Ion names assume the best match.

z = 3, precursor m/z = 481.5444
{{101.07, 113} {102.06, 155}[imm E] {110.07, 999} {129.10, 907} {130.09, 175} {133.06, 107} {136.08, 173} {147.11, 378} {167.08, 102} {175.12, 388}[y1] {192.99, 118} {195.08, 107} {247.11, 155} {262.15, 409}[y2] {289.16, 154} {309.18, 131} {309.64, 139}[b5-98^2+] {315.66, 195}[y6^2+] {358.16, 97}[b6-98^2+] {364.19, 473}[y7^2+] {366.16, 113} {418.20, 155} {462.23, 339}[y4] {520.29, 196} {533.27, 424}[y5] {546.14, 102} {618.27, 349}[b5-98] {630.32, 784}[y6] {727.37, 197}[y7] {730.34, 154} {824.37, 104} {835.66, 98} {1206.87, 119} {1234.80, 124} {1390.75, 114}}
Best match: KRS(ph)PS(ph)PPAAESR
Reliability: 0.99
Modified residues: phosphorylation on S3 and phosphorylation on S5; Chemical formula: C53H93N19O24P2; Calculated mass: 1441.6116 Da; Share of listed intensity explained: 45%; Order not shown by the fragments: K1-S5, A9-E10

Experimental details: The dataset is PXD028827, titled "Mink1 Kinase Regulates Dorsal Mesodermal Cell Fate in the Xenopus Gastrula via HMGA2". Organism(s): Xenopus tropicalis. Experimental condition: material: whole embryo lysate, soluble fraction; genotype: mink1 crispant; treatment: Cas9 with mink1 sgRNA injection; time: stage 11.5. Run on LTQ Orbitrap Elite.